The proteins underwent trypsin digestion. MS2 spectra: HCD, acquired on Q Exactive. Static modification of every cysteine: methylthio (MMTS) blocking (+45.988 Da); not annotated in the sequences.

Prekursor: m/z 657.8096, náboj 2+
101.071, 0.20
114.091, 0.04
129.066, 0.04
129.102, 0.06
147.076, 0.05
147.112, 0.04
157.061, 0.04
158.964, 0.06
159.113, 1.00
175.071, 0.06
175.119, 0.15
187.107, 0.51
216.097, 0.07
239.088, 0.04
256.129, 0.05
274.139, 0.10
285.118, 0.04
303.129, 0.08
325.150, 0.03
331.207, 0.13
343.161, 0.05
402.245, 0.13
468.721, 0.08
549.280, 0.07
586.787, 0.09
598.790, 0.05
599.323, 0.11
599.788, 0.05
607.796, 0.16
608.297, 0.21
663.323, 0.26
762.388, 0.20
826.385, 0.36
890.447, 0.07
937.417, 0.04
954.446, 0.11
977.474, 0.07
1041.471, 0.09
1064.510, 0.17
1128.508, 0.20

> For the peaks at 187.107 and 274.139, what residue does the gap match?
The gap equals 87.032 and corresponds to serine (S), which has a residue mass of 87.032.

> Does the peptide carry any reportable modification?
Yes; oxidation on M8.

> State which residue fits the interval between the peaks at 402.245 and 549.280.
Measured gap 147.035 versus residue mass 147.035: a match to methionine (M) with oxidation.

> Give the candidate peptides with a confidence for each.
SVSSQYNM[Oxidation]AGVR (very strong, 99%)

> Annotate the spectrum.
  159.113 a2
  187.107 b2
  826.385 y7
  663.323 y6
  762.388 y7-CH4SO
  101.071 immonium Q
  1128.508 y10
  1064.510 y10-CH4SO
  175.119 y1
  402.245 y4
  331.207 y3
  599.323 y6-CH4SO
  954.446 y8
  274.139 b3
  1041.471 y9
  303.129 SSQ internal
  216.097 SQ internal
  977.474 y9-CH4SO
  549.280 y5
  890.447 y8-CH4SO
  175.071 SS internal
  343.161 b4-H2O
  256.129 b3-H2O
  147.076 SS-CO internal
  157.061 SS-H2O internal
  129.066 AG internal
  285.118 SSQ-H2O internal
  937.417 y8-NH3

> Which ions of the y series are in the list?
y1, y3, y4, y5, y6, y7, y8, y9 and y10.